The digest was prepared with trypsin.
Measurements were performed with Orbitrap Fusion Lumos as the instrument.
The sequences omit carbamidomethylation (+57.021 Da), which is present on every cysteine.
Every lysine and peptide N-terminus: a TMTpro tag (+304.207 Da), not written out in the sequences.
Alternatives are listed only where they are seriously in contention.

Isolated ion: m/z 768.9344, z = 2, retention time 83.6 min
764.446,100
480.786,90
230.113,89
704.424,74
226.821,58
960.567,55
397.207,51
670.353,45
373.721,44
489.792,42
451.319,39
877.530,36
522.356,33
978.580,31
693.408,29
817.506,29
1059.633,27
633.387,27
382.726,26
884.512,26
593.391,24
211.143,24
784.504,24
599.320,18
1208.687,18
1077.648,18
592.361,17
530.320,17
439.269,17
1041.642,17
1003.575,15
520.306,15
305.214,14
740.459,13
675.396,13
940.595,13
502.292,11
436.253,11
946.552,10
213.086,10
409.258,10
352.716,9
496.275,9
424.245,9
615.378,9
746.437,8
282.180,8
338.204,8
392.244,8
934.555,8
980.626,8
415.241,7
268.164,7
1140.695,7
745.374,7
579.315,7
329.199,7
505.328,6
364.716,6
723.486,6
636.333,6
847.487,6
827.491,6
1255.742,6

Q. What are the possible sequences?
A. SLSTAITVMVPN (prob. 99%)

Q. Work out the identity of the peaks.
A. y(2) 230.11, b(1) 392.24, b(2) 505.33, b(3) 592.36, b(4) 693.41, b(5) 764.45, b(6) 877.53, b(7) 978.58, b(8) 1077.65, b(9) 1208.69, y(2)-NH3 213.09, b(4)-H2O 675.40, b(5)-H2O 746.44, b(7)-H2O 960.57, b(8)-H2O 1059.63, tag ion 305.21

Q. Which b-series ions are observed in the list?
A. b1, b2, b3, b4, b5, b6, b7, b8 and b9.

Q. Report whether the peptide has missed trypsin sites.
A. There are none.

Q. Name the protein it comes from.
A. Acyl-coenzyme A dehydrogenase (Bd2174, Q6ML47), residues 205 to 216.

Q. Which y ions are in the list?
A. y2.